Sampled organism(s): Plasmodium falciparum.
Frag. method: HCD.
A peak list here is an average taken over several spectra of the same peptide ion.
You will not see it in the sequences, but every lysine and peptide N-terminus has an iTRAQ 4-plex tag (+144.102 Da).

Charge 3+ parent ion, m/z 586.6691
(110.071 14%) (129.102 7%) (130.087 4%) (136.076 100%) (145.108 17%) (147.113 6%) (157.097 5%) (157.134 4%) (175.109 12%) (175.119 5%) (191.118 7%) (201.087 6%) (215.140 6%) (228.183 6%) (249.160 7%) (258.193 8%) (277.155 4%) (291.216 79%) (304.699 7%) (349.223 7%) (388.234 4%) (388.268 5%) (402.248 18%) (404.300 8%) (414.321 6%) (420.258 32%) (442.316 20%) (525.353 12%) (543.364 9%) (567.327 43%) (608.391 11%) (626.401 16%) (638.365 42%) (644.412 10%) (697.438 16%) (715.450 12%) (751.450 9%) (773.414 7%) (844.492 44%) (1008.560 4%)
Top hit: IALTTAEYLAFEK, probability 0.99
Chemical formula: C77[13C]6H132N16[15N]2O23 | Share of listed intensity explained: 81% | Cleavages seen: 11 of 12 | Order taken from the database: A2-L3
Fragment annotation:
y1 +K	291.216
y2 +E	420.258
y3 +F	567.327
y4 +A	638.365
y5 +L	751.450
b1 +I	258.193
b3 +AL	442.316
b4 +T	543.364
b5 +T	644.412
b6 +A	715.450
b7 +E	844.492
y2-H2O	402.248
b4-H2O	525.353
b5-H2O	626.401
b6-H2O	697.438
a3	414.321
int. AE	201.087
int. LT	215.140
int. YL-CO	249.160
int. YL	277.155
immonium Y	136.076
cleaved tag	145.108